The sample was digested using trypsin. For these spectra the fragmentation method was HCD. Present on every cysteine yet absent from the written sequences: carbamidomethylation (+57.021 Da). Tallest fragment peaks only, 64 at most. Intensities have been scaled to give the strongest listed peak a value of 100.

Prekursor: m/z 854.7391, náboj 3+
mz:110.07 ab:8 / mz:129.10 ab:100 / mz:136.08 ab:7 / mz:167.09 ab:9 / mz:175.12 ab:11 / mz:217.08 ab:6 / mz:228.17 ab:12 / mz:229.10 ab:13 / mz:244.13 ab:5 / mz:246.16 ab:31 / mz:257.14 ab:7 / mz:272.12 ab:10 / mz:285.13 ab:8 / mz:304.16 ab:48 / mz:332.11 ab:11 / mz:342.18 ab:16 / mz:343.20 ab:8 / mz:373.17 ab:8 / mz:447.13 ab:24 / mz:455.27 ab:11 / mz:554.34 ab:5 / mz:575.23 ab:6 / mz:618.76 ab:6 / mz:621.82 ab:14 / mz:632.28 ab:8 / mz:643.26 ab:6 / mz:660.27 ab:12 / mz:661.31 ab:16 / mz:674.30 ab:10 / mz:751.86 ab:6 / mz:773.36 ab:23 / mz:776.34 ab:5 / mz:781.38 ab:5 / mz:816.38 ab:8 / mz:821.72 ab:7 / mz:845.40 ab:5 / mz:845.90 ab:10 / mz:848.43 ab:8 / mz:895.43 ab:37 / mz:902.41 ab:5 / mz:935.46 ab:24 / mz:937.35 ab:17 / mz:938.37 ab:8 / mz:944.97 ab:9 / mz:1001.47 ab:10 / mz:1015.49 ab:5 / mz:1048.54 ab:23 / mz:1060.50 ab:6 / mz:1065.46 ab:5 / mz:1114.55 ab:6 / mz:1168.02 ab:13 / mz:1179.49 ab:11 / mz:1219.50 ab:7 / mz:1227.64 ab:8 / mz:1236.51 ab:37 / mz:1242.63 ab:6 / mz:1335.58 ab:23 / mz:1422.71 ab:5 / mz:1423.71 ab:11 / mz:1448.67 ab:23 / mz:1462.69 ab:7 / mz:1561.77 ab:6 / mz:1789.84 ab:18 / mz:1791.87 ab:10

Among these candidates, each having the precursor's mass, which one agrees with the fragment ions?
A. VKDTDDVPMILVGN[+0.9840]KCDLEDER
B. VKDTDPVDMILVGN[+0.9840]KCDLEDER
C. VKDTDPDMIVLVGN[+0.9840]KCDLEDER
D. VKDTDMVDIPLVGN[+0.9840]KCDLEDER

Option A.

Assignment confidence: almost certain, 99%
Peak labels: 175.12 y(1) | 217.08 int(DT) | 228.17 b(2) | 229.10 int(PM) | 244.13 int(KD) | 272.12 int(VGN[+0.9840]) | 304.16 y(2) | 332.11 int(DTD) | 342.18 int(PMI) | 343.20 b(3) | 447.13 int(DTDD) | 455.27 int(PMIL) | 554.34 int(PMILV) | 618.76 y(10)^2+ | 661.31 y(5) | 674.30 b(6) | 773.36 b(7) | 776.34 y(6) | 781.38 y(13)^2+ | 821.72 y(21)^3+ | 895.43 y(15)^2+ | 944.97 y(16)^2+ | 1001.47 b(9) | 1114.55 b(10) | 1168.02 y(20)^2+ | 1179.49 y(9) | 1219.50 y(10)-NH3 | 1227.64 b(11) | 1236.51 y(10) | 1335.58 y(11) | 1448.67 y(12) | 1561.77 y(13) | 1789.84 y(15)